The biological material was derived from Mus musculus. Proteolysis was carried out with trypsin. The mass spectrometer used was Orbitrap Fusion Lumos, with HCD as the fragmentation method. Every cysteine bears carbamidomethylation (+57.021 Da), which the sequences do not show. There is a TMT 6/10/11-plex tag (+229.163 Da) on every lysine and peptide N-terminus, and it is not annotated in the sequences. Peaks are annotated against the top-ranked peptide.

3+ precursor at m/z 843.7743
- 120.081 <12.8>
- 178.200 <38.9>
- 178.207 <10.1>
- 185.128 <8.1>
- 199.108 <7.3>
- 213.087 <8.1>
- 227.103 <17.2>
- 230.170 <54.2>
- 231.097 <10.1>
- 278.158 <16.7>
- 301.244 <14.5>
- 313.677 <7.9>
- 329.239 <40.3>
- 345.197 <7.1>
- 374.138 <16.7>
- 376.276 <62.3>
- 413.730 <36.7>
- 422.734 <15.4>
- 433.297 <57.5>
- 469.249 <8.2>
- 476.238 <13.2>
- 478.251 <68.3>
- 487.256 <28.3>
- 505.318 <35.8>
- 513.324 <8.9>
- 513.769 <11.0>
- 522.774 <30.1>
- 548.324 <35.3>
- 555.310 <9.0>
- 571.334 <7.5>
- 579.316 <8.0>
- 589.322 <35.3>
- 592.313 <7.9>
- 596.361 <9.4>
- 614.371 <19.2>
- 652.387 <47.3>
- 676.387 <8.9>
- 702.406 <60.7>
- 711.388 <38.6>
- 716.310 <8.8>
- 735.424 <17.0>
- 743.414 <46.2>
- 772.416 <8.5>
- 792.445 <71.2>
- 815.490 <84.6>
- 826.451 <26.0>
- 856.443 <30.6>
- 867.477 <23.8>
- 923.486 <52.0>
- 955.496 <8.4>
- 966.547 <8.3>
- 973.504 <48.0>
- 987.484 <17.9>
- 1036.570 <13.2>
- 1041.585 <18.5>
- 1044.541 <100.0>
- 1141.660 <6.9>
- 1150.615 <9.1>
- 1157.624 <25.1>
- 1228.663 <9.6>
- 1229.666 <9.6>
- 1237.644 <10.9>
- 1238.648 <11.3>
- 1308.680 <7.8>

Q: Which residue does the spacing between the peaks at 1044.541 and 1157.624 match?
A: The distance between the peaks is 113.083, which fits the residue mass of leucine or isoleucine (L/I), 113.084.

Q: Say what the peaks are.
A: 376.276 [y1 +K], 505.318 [y2 +E], 652.387 [y3 +F], 856.443 [y5 +GM[+15.9949]], 987.484 [y6 +M], 329.239 [b1 +V], 513.324 [b3 +PS], 614.371 [b4 +T], 743.414 [b5 +E], 973.504 [b7 +TE], 1044.541 [b8 +A], 1157.624 [b9 +L], 1228.663 [b10 +A], 735.424 [y4-CH4SO], 792.445 [y5-CH4SO], 923.486 [y6-CH4SO], 1036.570 [y7-CH4SO], 1150.615 [y8-CH4SO], 1237.644 [y9-CH4SO], 1308.680 [y10-CH4SO], 596.361 [b4-H2O], 826.451 [b6-H2O], 955.496 [b7-H2O], 301.244 [a1], 120.081 [immonium F], 230.170 [whole tag], 1229.666 [b10 iso1], 1238.648 [y9-CH4SO iso1]

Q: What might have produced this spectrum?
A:
  VPSTETEALASNLMGM[+15.9949]FEK (95%)

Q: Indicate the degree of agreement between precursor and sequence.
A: The computed m/z is 843.7709; the error is therefore +4.1 ppm.

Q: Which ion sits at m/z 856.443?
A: The peak at m/z 856.443 comes from y5, that is, the last 5 residues (GMFEK), charge 1+.

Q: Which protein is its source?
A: Rab GDP dissociation inhibitor alpha (Gdi1, P50396), residues 119 to 137.